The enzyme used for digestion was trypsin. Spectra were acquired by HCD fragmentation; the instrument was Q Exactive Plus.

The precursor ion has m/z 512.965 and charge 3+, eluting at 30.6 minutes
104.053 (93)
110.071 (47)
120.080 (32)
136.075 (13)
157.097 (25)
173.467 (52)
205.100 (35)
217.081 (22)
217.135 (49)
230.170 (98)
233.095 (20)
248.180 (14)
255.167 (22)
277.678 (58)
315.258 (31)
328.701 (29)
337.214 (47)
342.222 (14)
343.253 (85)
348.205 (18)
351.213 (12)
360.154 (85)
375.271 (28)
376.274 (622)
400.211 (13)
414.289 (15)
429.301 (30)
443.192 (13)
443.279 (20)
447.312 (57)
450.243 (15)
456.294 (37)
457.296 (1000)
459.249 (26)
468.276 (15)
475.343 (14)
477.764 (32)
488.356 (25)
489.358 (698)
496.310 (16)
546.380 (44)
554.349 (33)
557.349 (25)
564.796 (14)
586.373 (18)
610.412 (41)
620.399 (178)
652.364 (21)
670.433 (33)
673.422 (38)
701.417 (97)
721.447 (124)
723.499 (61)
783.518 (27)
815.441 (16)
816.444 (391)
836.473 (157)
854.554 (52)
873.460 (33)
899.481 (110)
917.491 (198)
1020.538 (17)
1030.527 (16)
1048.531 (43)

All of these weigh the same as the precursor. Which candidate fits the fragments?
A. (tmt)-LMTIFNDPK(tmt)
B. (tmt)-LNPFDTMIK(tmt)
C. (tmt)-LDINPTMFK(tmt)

Answer: B

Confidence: 0.99
Peaks accounted for: Imm-M (104.05), Imm-F (120.08), internal TM-CO (205.10), internal DT (217.08), whole tag (230.17), internal TM (233.10), a1 (315.26), b1 (343.25), internal PFD (360.15), y1 (376.27), a2 (429.30), b2 (457.30), y2 (489.36), b3 (554.35), y3 (620.40), a4 (673.42), b4 (701.42), y4 (721.45), b5 (816.44), y5 (836.47), b6-H2O (899.48), b6 (917.49), a7 (1020.54), b7-H2O (1030.53), b7 (1048.53)